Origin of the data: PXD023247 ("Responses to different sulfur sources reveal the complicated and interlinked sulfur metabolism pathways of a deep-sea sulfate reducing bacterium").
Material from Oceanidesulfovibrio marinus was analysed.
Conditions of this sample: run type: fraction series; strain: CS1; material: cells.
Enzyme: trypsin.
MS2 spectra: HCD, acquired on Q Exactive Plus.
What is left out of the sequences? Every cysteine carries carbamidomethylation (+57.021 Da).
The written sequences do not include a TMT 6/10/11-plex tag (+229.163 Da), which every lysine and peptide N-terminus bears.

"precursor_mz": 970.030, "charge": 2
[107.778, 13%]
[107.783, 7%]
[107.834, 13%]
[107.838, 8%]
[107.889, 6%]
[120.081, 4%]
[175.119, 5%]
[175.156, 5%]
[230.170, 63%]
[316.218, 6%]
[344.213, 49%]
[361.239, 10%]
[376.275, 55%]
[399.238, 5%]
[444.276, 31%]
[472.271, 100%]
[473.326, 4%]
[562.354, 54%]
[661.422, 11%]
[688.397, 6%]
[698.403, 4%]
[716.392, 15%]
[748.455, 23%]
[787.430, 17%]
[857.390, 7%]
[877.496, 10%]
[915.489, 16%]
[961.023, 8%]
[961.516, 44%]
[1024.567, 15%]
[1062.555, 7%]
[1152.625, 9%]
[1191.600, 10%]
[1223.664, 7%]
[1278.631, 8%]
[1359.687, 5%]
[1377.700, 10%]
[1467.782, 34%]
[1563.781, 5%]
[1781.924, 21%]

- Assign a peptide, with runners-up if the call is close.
  #1 NQPFAQFESVWK (confidence 0.99)

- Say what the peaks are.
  [(376.275, "y1"), (562.354, "y2"), (661.422, "y3"), (748.455, "y4"), (877.496, "y5"), (1024.567, "y6"), (1152.625, "y7"), (1223.664, "y8"), (1467.782, "y10"), (344.213, "b1"), (472.271, "b2"), (716.392, "b4"), (787.430, "b5"), (915.489, "b6"), (1062.555, "b7"), (1191.600, "b8"), (1278.631, "b9"), (1377.700, "b10"), (1563.781, "b11"), (1359.687, "b10-H2O"), (316.218, "a1"), (444.276, "a2"), (688.397, "a4"), (961.023, "precursor-H2O²⁺"), (961.516, "precursor-NH3²⁺"), (120.081, "imm(F)"), (230.170, "whole tag")]

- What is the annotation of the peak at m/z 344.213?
  The peak at m/z 344.213 is the ion b1, which here means the first residue (N), charge 1+.

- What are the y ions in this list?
  y1, y2, y3, y4, y5, y6, y7, y8 and y10.

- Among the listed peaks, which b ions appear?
  b1, b2, b4, b5, b6, b7, b8, b9, b10 and b11.